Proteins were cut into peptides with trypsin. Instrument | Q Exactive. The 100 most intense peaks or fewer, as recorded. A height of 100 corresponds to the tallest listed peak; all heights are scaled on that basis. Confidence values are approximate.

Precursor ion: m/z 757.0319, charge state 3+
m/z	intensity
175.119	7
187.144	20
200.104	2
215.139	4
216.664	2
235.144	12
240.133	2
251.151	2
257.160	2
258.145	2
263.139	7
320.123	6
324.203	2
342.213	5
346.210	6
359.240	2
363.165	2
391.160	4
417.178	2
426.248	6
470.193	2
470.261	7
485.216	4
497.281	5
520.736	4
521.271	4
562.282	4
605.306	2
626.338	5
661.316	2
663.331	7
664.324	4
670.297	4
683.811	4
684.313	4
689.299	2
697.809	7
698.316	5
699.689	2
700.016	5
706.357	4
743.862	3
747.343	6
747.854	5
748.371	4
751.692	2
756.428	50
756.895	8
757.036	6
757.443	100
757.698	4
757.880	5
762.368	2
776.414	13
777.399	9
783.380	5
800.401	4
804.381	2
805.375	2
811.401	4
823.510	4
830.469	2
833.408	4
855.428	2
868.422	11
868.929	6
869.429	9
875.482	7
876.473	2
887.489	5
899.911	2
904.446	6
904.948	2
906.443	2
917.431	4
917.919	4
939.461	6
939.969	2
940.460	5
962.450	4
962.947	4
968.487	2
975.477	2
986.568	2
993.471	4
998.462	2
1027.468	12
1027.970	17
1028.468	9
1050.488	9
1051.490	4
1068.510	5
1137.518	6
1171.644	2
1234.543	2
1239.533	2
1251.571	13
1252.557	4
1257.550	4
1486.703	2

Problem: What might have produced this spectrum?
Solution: GDFAAAHLTGDNSHVLTTDAQK
Estimated probability: 0.99

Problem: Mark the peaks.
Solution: y2-H2O 257.16, y2-NH3 258.15, b3 320.12, y3 346.21, a4 363.17, b4 391.16, y5 562.28, y6 663.33, b7 670.30, b14-NH3^2 689.30, b14^2 697.81, b14^2+i 698.32, y20^3 699.69, y14^2 743.86, b15^2 747.34, parent^3 757.04, y7 776.41, b8 783.38, y15^2 800.40, y8 875.48, y17^2 904.45, y17^2+i 904.95, b19^2 962.45, b19^2+i 962.95, y19^2 975.48, b13-H2O 1239.53, b13 1257.55, y14 1486.70
Probably co-isolated: YVNSGSEATMDAIR, charge 2, m/z 757.35; its peaks: y1 175.12, b2 263.14, y3 359.24, y5 605.31, y6 706.36, y9 993.47, y10 1050.49, y11 1137.52, y12 1251.57